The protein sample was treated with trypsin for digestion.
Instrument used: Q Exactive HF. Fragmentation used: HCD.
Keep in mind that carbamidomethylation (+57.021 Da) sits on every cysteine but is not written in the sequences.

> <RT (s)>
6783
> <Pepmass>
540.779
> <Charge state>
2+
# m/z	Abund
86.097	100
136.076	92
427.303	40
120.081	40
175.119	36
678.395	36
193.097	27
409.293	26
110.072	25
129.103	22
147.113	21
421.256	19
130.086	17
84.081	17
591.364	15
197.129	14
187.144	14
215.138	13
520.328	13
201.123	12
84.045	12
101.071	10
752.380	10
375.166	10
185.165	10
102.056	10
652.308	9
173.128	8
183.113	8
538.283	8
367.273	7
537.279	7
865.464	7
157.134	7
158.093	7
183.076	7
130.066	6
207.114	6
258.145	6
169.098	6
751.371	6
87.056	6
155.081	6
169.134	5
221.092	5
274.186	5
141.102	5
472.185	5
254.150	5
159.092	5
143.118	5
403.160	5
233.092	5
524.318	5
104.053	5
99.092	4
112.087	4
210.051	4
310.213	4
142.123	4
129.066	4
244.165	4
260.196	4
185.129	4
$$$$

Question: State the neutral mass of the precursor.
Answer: 1079.543 Da [(m/z − 1.00728) × 2].

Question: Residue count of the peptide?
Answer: It has 10 residues.

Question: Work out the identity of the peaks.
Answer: y1 +R (175.119), y2 +V (274.186), y3 +F (421.256), y4 +V (520.328), y5 +A (591.364), y6 +S (678.395), b2 +(-17.03)-QA (183.076), b4 +GY (403.160), y1-NH3 (158.093), b5-H2O (472.185), a1 (84.045), a2 (155.081), a4 (375.166), int SAV (258.145), imm Q (101.071), imm R-NH3 (112.087), imm F (120.081), imm Y (136.076)

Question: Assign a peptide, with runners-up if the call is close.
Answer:
1. (-17.03)-QAGYSAVFVR	confident, 99%

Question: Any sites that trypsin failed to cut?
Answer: None present.